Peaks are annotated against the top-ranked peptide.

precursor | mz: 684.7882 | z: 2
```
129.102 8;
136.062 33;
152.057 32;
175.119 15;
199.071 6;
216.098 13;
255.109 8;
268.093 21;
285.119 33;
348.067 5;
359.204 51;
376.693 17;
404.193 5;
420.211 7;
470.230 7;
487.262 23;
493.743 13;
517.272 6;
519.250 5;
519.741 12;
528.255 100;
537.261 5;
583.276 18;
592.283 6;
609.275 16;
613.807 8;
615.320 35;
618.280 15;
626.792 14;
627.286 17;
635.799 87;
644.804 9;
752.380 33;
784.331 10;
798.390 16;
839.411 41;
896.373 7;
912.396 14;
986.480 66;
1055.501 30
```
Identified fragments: 175.12: y1, 359.20: y3, 487.26: y4, 615.32: y5, 752.38: y6, 376.69: y6^2, 839.41: y7, 420.21: y7^2, 986.48: y8, 493.74: y8^2, 216.10: b2, 1055.50: y9-H3PO4, 528.26: y9-H3PO4^2, 592.28: y10-H3PO4^2, 199.07: b2-NH3, 285.12: b3-H3PO4, 784.33: b7-H3PO4, 912.40: b8-H3PO4, 635.80: precursor-H3PO4^2
Peptide candidates:
- SQS[Phospho]FSHQQPSR - 99%
Elemental formula: C53H82N19O22P; Matched intensity: 69%; Bond coverage: 8 of 10; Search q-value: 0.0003; From protein: Trafficking protein particle complex subunit 14 (TRAPPC14, Q8WVR3); Taxon: Homo sapiens; Neutral mass: 1367.562 Da

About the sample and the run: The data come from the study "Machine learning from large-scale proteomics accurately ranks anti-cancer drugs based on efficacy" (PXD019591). The sample was obtained from Homo sapiens. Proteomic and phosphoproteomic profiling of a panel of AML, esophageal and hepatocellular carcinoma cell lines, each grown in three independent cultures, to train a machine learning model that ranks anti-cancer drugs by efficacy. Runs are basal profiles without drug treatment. Proteolysis: trypsin. Instrument | Q Exactive Plus.